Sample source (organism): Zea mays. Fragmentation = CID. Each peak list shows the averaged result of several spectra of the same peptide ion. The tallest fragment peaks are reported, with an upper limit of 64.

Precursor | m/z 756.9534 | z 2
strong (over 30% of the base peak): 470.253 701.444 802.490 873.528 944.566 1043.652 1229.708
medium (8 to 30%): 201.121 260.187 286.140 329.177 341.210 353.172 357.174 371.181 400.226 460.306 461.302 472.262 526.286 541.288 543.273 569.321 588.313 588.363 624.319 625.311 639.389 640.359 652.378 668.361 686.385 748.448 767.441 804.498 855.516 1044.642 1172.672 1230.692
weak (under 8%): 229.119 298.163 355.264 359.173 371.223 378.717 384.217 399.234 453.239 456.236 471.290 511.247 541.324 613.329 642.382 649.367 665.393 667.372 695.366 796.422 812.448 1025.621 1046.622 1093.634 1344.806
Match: AVLGEVAATIQTVLK (confidence 99%)
Mods: none
Elemental formula: C68H121N17O21
Calculated monoisotopic mass: 1511.8923 Da
Assignments: y_4 (460.306), y_5 (588.363), y_6 (701.444), y_7 (802.490), y_8 (873.528), y_9 (944.566), y_11 (1172.672), y_12 (1229.708), b_4 (341.210), b_5 (470.253), b_6 (569.321), b_7 (640.359), b_9 (812.448), y_8-H2O (855.516), y_10-H2O (1025.621), a_6 (541.324), internal TV (201.121), internal EV (229.119), internal GEV (286.140), internal QTV (329.177), internal GEVA (357.174), internal EVAA (371.181), y_12 13C (1230.692)